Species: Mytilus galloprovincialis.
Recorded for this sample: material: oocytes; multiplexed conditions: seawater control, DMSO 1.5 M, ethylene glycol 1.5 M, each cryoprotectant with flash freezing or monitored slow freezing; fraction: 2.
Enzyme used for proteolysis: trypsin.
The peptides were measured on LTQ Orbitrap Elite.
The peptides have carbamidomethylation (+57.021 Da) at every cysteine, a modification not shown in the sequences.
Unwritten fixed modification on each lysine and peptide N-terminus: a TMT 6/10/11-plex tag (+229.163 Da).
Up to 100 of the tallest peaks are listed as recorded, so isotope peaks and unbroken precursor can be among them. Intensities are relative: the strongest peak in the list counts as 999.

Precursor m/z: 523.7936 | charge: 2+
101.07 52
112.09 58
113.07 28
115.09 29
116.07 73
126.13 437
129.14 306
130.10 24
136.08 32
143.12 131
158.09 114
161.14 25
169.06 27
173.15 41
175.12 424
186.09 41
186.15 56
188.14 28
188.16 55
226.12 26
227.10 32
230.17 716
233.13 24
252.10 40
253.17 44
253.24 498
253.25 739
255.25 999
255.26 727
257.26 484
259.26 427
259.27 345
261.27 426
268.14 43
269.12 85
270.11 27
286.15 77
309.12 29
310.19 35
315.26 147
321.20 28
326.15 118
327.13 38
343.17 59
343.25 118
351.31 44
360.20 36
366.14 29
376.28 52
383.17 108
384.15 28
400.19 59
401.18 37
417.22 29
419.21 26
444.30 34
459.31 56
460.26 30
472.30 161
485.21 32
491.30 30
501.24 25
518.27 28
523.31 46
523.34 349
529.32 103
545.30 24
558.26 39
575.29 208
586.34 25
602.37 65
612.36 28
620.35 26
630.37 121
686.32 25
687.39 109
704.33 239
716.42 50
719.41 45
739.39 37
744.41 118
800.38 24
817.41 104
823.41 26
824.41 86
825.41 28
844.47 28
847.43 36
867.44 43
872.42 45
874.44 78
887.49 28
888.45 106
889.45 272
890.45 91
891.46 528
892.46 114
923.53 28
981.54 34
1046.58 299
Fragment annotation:
imm(Q)	101.07
imm(R-NH3)	112.09
reporter ion	126.13
reporter ion	129.14
y1-NH3	158.09
y1	175.12
tag ion	230.17
y2-NH3	286.15
a1	315.26
y3-NH3	343.17
b1	343.25
y3	360.20
y4-NH3	400.19
y4	417.22
a2	444.30
b2	472.30
y5-NH3	501.24
y5	518.27
b3	529.32
y6-NH3	558.26
y6	575.29
a4	602.37
b4-H2O	612.36
b4	630.37
y7-H2O	686.32
b5	687.39
y7	704.33
a6	716.42
b6	744.41
precursor	1046.58
Suggested sequence: IEGTGGQR
ID confidence: 99%
Molecular formula: C40[13C]4H76N13[15N]O15
Theoretical neutral mass: 1045.5719 Da
Error: +0.7 ppm
Share of listed intensity explained: 33%
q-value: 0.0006
Neutral mass: 1045.573 Da
Order not shown by the fragments: none